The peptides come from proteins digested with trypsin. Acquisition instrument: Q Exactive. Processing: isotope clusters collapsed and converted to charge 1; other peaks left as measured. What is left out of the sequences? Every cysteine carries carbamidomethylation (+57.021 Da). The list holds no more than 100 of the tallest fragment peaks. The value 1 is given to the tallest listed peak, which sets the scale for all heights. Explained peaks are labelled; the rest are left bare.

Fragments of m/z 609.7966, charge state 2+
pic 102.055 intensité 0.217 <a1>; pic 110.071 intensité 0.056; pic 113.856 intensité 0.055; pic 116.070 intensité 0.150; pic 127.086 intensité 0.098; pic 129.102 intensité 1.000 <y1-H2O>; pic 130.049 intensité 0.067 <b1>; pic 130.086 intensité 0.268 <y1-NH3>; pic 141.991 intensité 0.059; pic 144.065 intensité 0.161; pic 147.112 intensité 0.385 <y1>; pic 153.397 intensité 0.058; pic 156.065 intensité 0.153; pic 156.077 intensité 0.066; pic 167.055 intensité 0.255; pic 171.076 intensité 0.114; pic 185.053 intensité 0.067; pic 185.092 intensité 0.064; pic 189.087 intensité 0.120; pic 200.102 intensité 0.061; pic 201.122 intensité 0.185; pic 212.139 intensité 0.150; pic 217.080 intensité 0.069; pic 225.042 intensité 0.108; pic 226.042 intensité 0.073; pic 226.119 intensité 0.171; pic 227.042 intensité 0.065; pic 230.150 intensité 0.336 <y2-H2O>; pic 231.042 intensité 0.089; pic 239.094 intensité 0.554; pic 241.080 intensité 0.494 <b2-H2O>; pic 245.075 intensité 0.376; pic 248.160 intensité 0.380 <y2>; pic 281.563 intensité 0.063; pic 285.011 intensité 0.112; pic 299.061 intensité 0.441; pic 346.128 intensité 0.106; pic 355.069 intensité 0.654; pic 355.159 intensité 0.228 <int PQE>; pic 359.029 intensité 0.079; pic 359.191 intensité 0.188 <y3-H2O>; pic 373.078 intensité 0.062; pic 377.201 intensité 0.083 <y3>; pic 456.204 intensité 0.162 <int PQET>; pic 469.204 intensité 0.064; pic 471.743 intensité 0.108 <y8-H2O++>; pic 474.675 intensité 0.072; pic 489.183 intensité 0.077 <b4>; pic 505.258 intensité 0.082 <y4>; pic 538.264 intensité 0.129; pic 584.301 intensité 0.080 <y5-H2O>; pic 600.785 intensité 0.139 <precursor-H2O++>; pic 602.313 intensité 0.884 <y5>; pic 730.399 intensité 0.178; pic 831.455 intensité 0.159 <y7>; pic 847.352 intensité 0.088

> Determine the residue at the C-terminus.
Residue: lysine (K).

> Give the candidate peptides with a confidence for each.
{"(+42.01)-SEETKPQETK": "99%"}

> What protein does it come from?
Ran GTPase-binding protein (DASC09_021840, A0AAV5QKD0, Saccharomycopsis crataegensis), residues 2 to 11.

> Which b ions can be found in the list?
b1 and b4.